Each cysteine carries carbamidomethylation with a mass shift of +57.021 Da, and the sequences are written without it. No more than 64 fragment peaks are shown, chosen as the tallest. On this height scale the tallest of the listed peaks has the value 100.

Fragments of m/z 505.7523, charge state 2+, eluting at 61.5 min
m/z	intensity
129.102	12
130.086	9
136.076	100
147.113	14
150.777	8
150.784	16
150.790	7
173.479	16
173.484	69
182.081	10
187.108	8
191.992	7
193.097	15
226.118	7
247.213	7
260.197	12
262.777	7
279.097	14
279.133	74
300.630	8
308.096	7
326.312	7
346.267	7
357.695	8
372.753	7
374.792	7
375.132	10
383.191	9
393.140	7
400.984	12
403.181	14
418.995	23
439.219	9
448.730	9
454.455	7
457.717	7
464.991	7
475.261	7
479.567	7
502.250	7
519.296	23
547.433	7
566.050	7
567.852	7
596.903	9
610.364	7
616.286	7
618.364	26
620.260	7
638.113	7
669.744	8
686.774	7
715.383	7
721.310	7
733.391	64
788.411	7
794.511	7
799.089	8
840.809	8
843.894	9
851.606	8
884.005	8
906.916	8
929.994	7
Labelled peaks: 147.113 y1 +K; 260.197 y2 +L; 519.296 y4 +CV; 618.364 y5 +V; 733.391 y6 +D; 448.730 y7^2+ +Y; 393.140 b4; 129.102 y1-H2O; 130.086 y1-NH3; 715.383 y6-H2O; 375.132 b4-H2O; 136.076 imm. Y
Matches: {"GGYDVCVLK": 0.99}
Chemical formula: C44H71N11O14S; Precursor mass error: -0.2 ppm; Explained intensity: 34%; Bonds covered: 6 of 8; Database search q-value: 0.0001; Organism: Chlamydomonas reinhardtii; Order not shown by the fragments: C6-V7

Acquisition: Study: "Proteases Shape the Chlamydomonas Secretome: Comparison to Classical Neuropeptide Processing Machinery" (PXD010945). Derived from Chlamydomonas reinhardtii. Conditions of this sample: material: soluble secretome of mating gametes; extract: SDS-PAGE gel slice, tryptic digest. Digestion was done with trypsin. The spectra come from Orbitrap Fusion, and fragmentation was by HCD.